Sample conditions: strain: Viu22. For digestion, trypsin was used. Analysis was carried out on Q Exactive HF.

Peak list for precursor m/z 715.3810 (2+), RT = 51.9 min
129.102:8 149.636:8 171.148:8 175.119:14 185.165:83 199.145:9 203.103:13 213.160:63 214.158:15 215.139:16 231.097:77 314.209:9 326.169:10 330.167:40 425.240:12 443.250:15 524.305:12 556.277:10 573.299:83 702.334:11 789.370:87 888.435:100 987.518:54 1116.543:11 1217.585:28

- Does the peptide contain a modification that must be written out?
  No, none to report.

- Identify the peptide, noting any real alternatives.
  VLTEVVSEPETAR (confidence 99%)

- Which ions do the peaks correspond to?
  171.148 int. VV-28; 175.119 y1; 185.165 a2; 199.145 int. VV; 203.103 int. TE-28; 213.160 b2; 215.139 int. LT; 231.097 int. TE; 314.209 b3; 330.167 int. TEV; 425.240 b4-18; 443.250 b4; 524.305 b5-18; 556.277 y5-17; 573.299 y5; 702.334 y6; 789.370 y7; 888.435 y8; 987.518 y9; 1116.543 y10; 1217.585 y11

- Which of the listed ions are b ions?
  b2, b3 and b4.